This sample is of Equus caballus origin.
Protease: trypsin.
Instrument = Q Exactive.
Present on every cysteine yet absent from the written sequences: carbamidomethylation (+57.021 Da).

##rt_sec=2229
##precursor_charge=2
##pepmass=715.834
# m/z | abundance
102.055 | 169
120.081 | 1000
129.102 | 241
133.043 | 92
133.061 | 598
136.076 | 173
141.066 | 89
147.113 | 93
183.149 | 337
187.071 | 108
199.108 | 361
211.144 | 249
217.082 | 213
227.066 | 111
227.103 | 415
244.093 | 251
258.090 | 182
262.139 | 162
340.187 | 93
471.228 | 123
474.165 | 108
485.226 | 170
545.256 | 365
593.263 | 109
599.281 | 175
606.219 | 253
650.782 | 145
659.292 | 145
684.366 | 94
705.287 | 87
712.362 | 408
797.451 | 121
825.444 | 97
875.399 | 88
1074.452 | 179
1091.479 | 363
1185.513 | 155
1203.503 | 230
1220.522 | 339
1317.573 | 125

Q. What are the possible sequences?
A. LPESERLPCSEN
Certainty: secure, 99%
Runners-up: n/a

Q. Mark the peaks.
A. {"E immonium": 102.055, "C(cam) immonium": 133.043, "y1": 133.061, "a2": 183.149, "int. PE-CO": 199.108, "b2": 211.144, "int. ES": 217.082, "int. PE": 227.103, "y2-H2O": 244.093, "int. PC": 258.090, "b3": 340.187, "int. PCSE": 474.165, "int. PESER": 599.281, "y5": 606.219, "y11-NH3(2+)": 650.782, "y11(2+)": 659.292, "a6": 684.366, "b6": 712.362, "a7": 797.451, "b7": 825.444, "y7": 875.399, "y9-NH3": 1074.452, "y9": 1091.479, "y10-NH3": 1203.503, "y10": 1220.522, "y11": 1317.573}

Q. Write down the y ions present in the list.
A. y1, y5, y7, y9, y10 and y11.

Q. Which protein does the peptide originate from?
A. Albumin (ALB, P35747), residues 463 to 474.